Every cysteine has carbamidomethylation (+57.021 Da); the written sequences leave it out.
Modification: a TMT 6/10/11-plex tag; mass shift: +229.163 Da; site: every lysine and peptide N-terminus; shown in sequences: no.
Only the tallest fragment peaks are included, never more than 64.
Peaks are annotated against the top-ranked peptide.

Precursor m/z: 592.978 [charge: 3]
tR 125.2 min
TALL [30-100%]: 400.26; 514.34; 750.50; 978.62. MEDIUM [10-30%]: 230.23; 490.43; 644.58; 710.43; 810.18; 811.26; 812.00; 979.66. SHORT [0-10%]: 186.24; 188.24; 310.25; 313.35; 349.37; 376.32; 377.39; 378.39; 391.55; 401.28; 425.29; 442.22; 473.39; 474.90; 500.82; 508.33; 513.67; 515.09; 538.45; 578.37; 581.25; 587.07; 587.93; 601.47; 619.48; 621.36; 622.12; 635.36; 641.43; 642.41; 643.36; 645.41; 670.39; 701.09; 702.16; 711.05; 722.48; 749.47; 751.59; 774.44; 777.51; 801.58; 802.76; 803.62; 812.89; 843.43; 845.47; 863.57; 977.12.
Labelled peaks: y1 376.32 | b1 377.39 | y2-NH3 473.39 | y2 490.43 | b6++ 500.82 | b2 508.33 | y7++ 514.34 | p-H2O+++ 587.07 | b3 621.36 | b9++ 644.58 | y10++ 701.09 | a4 722.48 | b4 750.50 | b4 M+1 751.59 | y5 777.51 | b5 863.57
Ranked matches:
  FMIELDGTENK + a sodium ion in place of a proton (+21.982 Da) (site open) - 90%
Species: Mus musculus

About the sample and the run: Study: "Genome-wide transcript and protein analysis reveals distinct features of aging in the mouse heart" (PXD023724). The sample was sourced from Mus musculus. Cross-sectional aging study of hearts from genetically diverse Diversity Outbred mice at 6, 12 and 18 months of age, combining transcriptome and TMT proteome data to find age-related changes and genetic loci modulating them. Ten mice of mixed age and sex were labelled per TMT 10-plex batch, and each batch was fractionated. Conditions of this sample: strain: Diversity Outbred; material: heart; mixed in run: 10 mice of ages 6, 12 and 18 months, both sexes. Digestion: trypsin. Setup: Orbitrap Fusion, CID. MS2 resolution: low (0.5 m/z tolerance).